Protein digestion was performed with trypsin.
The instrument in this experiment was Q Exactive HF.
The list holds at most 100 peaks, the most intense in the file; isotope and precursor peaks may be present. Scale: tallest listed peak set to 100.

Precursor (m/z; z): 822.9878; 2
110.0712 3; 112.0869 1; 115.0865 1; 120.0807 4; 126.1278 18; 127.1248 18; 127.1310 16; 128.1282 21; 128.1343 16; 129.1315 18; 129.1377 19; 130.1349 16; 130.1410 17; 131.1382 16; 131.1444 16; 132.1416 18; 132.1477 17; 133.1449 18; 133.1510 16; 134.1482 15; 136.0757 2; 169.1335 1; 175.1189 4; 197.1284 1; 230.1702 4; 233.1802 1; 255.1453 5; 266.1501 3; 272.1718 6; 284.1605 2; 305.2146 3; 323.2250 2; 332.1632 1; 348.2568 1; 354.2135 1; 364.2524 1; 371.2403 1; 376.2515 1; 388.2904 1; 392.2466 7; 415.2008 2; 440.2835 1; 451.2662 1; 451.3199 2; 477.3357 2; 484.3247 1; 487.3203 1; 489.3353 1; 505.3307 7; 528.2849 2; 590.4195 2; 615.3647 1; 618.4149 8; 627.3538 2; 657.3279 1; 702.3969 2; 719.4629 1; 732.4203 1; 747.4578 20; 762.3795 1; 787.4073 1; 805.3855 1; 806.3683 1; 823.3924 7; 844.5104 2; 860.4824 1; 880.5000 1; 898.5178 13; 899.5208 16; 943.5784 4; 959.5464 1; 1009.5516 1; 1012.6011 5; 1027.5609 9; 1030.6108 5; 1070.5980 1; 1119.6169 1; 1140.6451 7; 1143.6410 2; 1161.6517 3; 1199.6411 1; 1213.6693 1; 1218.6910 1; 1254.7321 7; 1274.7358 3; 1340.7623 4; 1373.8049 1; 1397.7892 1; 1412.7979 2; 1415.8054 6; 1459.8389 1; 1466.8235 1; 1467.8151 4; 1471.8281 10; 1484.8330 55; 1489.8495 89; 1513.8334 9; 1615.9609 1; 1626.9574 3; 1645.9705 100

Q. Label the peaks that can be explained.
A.
175.1189,y1 +R
272.1718,y2 +P
371.2403,y3 +V
484.3247,y4 +I
615.3647,y5 +M
702.3969,y6 +S
898.5178,y8 +PV
1027.5609,y9 +E
1140.6451,y10 +I
392.2466,b1 +[TMTpro]-S
505.3307,b2 +L
618.4149,b3 +I
747.4578,b4 +E
844.5104,b5 +P
943.5784,b6 +V
1030.6108,b7 +S
1161.6517,b8 +M
1274.7358,b9 +I
1373.8049,b10 +V
255.1453,y2-NH3
354.2135,y3-NH3
880.5000,y8-H2O
1009.5516,y9-H2O
487.3203,b2-H2O
1012.6011,b7-H2O
1143.6410,b8-H2O
364.2524,a1
477.3357,a2
590.4195,a3
719.4629,a4
266.1501,int(PVS-H2O)
284.1605,int(PVS)
332.1632,int(SMI)
415.2008,int(PVSM)
528.2849,int(PVSMI)
627.3538,int(PVSMIV)
112.0869,imm(R-NH3)
305.2146,tag ion
126.1278,reporter ion
127.1248,reporter ion
127.1310,reporter ion
128.1282,reporter ion
128.1343,reporter ion
129.1315,reporter ion
129.1377,reporter ion
130.1349,reporter ion
130.1410,reporter ion
131.1382,reporter ion
131.1444,reporter ion
132.1416,reporter ion
132.1477,reporter ion
133.1449,reporter ion
133.1510,reporter ion
134.1482,reporter ion

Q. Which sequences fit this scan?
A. [TMTpro]-SLIEPVSMIVPR
Assignment confidence: 0.99

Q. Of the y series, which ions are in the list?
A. y1, y2, y3, y4, y5, y6, y8, y9 and y10.

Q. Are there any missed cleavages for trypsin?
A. Count: 0.

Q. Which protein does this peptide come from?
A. Coronin (Coro2a, A0A0G2QC56), residues 367 to 378; it is shared, with other genes numbering 1.

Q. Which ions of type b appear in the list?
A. b1, b2, b3, b4, b5, b6, b7, b8, b9 and b10.